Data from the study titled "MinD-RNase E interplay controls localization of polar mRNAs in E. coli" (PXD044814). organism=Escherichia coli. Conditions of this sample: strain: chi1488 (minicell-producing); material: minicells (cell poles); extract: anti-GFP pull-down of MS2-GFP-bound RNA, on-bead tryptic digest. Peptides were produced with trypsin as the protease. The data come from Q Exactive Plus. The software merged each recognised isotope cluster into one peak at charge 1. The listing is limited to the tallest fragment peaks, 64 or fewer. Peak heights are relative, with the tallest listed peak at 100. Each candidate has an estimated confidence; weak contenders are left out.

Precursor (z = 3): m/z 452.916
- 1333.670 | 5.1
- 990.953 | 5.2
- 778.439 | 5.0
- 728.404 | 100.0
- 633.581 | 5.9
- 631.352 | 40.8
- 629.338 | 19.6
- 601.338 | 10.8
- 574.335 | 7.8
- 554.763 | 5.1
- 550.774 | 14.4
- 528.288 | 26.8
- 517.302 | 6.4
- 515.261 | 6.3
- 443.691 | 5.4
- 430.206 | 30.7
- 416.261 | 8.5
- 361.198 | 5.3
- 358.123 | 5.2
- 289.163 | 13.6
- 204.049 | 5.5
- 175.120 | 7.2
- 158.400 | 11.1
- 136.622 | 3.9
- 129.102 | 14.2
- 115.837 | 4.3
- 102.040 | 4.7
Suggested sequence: ARTAQTPGGTGALR [confident, 99%]
PTMs: none
Formula: C55H97N21O19
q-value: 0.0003
Source protein: Aspartate aminotransferase (aspC, P00509)
Residues: 95-108
Taxon: Escherichia coli
Neutral mass: 1355.726 Da
Peak assignments: 175.120 y1; 416.261 y4; 517.302 y5; 528.288 b5; 574.335 y6; 601.338 a6; 629.338 b6; 631.352 y7; 728.404 y8